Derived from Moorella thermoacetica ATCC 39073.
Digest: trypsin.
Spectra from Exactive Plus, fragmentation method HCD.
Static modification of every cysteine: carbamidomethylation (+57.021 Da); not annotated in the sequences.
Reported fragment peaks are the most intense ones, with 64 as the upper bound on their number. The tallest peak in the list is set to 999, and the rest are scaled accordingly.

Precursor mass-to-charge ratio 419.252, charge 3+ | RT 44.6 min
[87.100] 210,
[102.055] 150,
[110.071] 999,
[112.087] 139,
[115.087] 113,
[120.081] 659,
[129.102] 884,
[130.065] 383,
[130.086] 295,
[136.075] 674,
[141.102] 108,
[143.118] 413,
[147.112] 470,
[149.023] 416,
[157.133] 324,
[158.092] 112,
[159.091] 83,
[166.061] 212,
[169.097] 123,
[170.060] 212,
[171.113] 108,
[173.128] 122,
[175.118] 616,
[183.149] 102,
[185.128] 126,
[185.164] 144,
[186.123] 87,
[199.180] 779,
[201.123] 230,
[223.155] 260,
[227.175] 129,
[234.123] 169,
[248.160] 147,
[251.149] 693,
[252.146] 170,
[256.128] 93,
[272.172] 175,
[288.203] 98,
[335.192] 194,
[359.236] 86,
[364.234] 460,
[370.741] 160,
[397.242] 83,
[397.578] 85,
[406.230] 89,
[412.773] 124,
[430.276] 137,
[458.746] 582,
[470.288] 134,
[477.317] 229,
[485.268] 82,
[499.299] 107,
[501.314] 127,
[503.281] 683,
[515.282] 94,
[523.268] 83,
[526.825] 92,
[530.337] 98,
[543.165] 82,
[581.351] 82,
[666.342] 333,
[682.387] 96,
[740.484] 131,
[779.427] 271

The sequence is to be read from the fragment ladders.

Precursor m/z = 419.252, charge = 3+, neutral mass = 1254.734 Da.

y ions, from the C-terminus, starting at water plus a proton (19.018):
y1 147.112: +128.094 = K
y2 248.160: +101.048 = T
y3 335.192: +87.032 = S
y4 406.230: +71.038 = A
y5 503.281: +97.051 = P
y6 666.342: +163.061 = Y
y7 779.427: +113.085 = L/I
MH+ - last y ion: 476.31 = residues left unassigned

b-ion series, N-terminus onward, starting at 1.007 (a proton):
b2 227.175: +226.168 = tentatively L/I + L/I
b4 477.317: +250.142 = a gap, perhaps H + L/I

Reading, N- to C-terminus: <226.168><250.142>LYPASTK (unresolved stretches are given as masses). L = Leu or Ile.

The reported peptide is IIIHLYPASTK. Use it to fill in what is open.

The gap of 226.168 is II, calculated 226.168.
The gap of 250.142 is IH, calculated 250.143.
Whole peptide: calculated 1254.734 Da, measured 1254.734.

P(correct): 0.99
Fragment annotation:
110.071 → imm. H
129.102 → y1-H2O
199.180 → a2
503.281 → y5
136.075 → imm. Y
458.746 → y8++
147.112 → y1
364.234 → int. IIH
666.342 → y6
130.086 → y1-NH3
779.427 → y7
477.317 → b4
335.192 → y3
252.146 → y5++
248.160 → y2
227.175 → b2
256.128 → int. PAS
406.230 → y4
485.268 → y5-H2O